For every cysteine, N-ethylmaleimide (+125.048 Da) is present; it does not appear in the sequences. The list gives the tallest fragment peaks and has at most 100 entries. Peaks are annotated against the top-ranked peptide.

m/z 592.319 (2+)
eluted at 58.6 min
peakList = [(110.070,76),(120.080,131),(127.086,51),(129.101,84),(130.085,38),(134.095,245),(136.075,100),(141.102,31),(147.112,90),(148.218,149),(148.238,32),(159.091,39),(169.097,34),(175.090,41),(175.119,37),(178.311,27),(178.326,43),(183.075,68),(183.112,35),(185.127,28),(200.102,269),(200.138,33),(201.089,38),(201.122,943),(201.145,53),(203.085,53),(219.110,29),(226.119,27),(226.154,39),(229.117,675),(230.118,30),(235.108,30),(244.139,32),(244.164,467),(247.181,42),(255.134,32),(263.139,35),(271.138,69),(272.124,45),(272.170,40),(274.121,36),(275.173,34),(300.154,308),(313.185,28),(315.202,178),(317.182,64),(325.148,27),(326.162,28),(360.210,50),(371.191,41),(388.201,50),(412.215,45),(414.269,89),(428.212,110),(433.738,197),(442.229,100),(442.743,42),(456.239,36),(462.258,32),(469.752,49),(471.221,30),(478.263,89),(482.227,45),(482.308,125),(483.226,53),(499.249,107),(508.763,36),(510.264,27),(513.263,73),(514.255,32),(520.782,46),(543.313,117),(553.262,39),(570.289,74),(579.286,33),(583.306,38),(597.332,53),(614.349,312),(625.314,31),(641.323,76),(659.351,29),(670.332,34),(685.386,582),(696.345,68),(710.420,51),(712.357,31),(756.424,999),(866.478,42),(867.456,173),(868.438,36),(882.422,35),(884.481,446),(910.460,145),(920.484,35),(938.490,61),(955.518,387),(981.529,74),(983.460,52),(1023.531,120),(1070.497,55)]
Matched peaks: y1 at 147.112, y2 at 244.164, y3 at 315.202, y4 at 414.269, y5 at 543.313, y6 at 614.349, y7 at 685.386, y8 at 756.424, y9 at 884.481, y9^2+ at 442.743, y10 at 955.518, y10^2+ at 478.263, b2 at 229.117, b3 at 300.154, b4 at 428.212, b5 at 499.249, b6 at 570.289, b7 at 641.323, y1-H2O at 129.101, y1-NH3 at 130.085, y2-H2O at 226.154, y9-H2O at 866.478, y9-NH3 at 867.456, y9-H2O^2+ at 433.738, y10-NH3 at 938.490, y10-NH3^2+ at 469.752, b5-NH3 at 482.227, b6-NH3 at 553.262, a2 at 201.122, prec-H2O^2+ at 583.306, AP-CO internal at 141.102, AP internal at 169.097, LA internal at 185.127, AQ internal at 200.102, AQA internal at 271.138, AAE internal at 272.124, LAQ internal at 313.185, AAEV internal at 371.191, b2 iso1 at 230.118
Leading candidate: DLAQAAAEVAPK (99%)
Mods: none | Calculated monoisotopic mass: 1182.6245 Da | Intensity explained: 69% | Bond coverage: 10 of 11

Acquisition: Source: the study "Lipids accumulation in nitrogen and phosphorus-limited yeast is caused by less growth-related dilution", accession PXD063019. Organisms in this study: Yarrowia lipolytica and Rhodotorula toruloides. Sample details: strain: IFO0880; material: cells; method: label-free data-dependent acquisition, Orbitrap Fusion Lumos. The digestion used trypsin. Dissociation method: HCD.